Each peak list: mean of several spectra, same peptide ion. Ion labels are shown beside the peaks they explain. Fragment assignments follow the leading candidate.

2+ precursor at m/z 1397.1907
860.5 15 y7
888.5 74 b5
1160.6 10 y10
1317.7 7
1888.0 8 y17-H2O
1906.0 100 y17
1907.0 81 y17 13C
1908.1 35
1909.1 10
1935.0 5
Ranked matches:
- (itraq8)-FSYGEPMTVESTTQALC(cam)DLALR (tentative)

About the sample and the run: The analysed material came from Arabidopsis thaliana. Peptide fragmentation: CID. Low-resolution MS/MS; allow 0.5 m/z on fragment masses.